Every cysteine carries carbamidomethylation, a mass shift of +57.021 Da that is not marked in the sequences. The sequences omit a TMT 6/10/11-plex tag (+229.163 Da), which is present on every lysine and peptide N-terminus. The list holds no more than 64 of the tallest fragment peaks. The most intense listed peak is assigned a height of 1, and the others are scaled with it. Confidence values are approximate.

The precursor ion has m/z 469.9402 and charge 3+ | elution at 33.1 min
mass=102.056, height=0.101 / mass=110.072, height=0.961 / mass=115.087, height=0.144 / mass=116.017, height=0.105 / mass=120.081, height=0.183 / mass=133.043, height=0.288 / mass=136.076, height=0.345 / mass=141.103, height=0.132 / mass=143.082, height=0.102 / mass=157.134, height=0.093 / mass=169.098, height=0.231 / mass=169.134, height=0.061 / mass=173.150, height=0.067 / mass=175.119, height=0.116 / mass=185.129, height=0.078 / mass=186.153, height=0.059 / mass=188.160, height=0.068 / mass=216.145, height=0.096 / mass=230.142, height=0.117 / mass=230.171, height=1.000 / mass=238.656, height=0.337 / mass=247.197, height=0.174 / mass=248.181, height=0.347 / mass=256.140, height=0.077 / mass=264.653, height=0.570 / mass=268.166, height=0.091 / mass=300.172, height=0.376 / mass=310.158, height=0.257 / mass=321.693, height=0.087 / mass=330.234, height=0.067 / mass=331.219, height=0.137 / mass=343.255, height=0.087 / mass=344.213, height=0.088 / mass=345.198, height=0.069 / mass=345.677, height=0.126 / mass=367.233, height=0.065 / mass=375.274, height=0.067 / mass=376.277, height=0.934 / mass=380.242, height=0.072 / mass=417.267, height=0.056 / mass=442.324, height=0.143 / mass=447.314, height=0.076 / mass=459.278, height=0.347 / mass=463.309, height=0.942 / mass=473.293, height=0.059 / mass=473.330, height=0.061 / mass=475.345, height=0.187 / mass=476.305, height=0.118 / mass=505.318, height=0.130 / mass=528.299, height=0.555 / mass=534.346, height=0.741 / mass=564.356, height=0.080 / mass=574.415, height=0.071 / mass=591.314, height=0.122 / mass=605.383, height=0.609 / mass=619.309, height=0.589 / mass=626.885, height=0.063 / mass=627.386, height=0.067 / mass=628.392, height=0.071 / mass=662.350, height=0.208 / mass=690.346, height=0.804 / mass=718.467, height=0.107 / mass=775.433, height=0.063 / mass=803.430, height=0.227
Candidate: TQCALAASK - secure
Chemical formula: C54[13C]8H108N14[15N]2O18S
Precursor mass error: +2.2 ppm
Share of listed intensity explained: 48%
Cleavages seen: 8 of 8
Order taken from the database: none
Labelled peaks:
mass=102.056, height=0.101 "unassigned" / mass=110.072, height=0.961 "unassigned" / mass=115.087, height=0.144 "unassigned" / mass=116.017, height=0.105 "unassigned" / mass=120.081, height=0.183 "unassigned" / mass=133.043, height=0.288 "imm(C(cam))" / mass=136.076, height=0.345 "unassigned" / mass=141.103, height=0.132 "unassigned" / mass=143.082, height=0.102 "unassigned" / mass=157.134, height=0.093 "unassigned" / mass=169.098, height=0.231 "unassigned" / mass=169.134, height=0.061 "unassigned" / mass=173.150, height=0.067 "unassigned" / mass=175.119, height=0.116 "unassigned" / mass=185.129, height=0.078 "unassigned" / mass=186.153, height=0.059 "unassigned" / mass=188.160, height=0.068 "unassigned" / mass=216.145, height=0.096 "unassigned" / mass=230.142, height=0.117 "unassigned" / mass=230.171, height=1.000 "cleaved tag" / mass=238.656, height=0.337 "unassigned" / mass=247.197, height=0.174 "unassigned" / mass=248.181, height=0.347 "unassigned" / mass=256.140, height=0.077 "unassigned" / mass=264.653, height=0.570 "unassigned" / mass=268.166, height=0.091 "unassigned" / mass=300.172, height=0.376 "unassigned" / mass=310.158, height=0.257 "unassigned" / mass=321.693, height=0.087 "unassigned" / mass=330.234, height=0.067 "unassigned" / mass=331.219, height=0.137 "b1" / mass=343.255, height=0.087 "unassigned" / mass=344.213, height=0.088 "unassigned" / mass=345.198, height=0.069 "unassigned" / mass=345.677, height=0.126 "unassigned" / mass=367.233, height=0.065 "unassigned" / mass=375.274, height=0.067 "unassigned" / mass=376.277, height=0.934 "y1" / mass=380.242, height=0.072 "unassigned" / mass=417.267, height=0.056 "unassigned" / mass=442.324, height=0.143 "unassigned" / mass=447.314, height=0.076 "unassigned" / mass=459.278, height=0.347 "b2" / mass=463.309, height=0.942 "y2" / mass=473.293, height=0.059 "unassigned" / mass=473.330, height=0.061 "unassigned" / mass=475.345, height=0.187 "unassigned" / mass=476.305, height=0.118 "unassigned" / mass=505.318, height=0.130 "unassigned" / mass=528.299, height=0.555 "unassigned" / mass=534.346, height=0.741 "y3" / mass=564.356, height=0.080 "unassigned" / mass=574.415, height=0.071 "unassigned" / mass=591.314, height=0.122 "a3" / mass=605.383, height=0.609 "y4" / mass=619.309, height=0.589 "b3" / mass=626.885, height=0.063 "unassigned" / mass=627.386, height=0.067 "unassigned" / mass=628.392, height=0.071 "unassigned" / mass=662.350, height=0.208 "a4" / mass=690.346, height=0.804 "b4" / mass=718.467, height=0.107 "y5" / mass=775.433, height=0.063 "a5" / mass=803.430, height=0.227 "b5"

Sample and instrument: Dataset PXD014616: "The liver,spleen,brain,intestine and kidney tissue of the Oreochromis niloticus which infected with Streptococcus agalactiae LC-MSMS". The material is from Oreochromis niloticus niloticus. The sample: fraction: 5. The protein sample was treated with trypsin for digestion. The peptide ions were fragmented by HCD; the mass spectrometer was Q Exactive.